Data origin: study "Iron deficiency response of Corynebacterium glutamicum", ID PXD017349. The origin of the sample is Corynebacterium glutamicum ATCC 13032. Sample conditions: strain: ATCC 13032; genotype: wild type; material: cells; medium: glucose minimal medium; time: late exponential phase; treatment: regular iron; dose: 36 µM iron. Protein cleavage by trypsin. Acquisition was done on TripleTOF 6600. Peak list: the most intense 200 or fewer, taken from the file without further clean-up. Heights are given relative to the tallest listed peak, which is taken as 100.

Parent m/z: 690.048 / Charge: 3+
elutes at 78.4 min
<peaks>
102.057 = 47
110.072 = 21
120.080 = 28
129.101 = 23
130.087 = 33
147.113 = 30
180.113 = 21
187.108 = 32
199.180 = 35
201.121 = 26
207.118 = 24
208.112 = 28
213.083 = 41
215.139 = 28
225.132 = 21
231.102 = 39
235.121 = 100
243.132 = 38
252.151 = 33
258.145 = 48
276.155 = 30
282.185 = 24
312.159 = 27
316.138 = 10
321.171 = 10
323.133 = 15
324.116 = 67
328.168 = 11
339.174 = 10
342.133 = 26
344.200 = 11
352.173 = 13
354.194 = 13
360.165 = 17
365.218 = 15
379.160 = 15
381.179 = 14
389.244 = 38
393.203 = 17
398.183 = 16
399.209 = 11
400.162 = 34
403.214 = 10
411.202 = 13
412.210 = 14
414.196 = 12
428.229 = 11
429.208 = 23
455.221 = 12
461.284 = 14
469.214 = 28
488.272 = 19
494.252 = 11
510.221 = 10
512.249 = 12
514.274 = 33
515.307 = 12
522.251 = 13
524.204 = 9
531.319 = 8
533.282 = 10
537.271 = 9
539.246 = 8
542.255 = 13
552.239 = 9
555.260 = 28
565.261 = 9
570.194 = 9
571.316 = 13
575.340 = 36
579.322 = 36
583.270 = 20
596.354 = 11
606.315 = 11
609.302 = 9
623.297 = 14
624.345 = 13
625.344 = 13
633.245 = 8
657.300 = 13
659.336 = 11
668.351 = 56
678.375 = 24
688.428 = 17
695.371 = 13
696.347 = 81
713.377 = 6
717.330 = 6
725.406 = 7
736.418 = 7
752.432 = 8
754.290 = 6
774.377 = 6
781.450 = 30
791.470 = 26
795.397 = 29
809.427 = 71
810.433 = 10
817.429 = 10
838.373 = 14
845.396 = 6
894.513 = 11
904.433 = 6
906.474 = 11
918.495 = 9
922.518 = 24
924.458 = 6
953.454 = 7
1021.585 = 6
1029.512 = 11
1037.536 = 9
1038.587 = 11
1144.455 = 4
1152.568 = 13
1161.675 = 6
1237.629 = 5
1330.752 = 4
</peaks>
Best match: LLPHYAGGLVETEISVLEK
How sure: 0.99
Chemical formula: C95H154N22O29 | Calculated mass: 2067.1252 Da | Bond coverage: 10 of 18 | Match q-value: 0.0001 | Order taken from the database: L1-H4, A6-G8, E11-E13, S15-V16
Peaks accounted for: {"102.057": "immonium E", "110.072": "immonium H", "129.101": "y1-H2O", "130.087": "y1-NH3", "147.113": "y1", "199.180": "a2", "258.145": "y2-H2O", "276.155": "y2", "389.244": "y3", "398.183": "internal-PHY", "461.284": "b4", "575.340": "y5", "596.354": "a5", "624.345": "b5", "678.375": "y13-H2O^2", "688.428": "y6", "809.427": "b8", "810.433": "b8 iso1", "922.518": "b9", "1021.585": "b10"}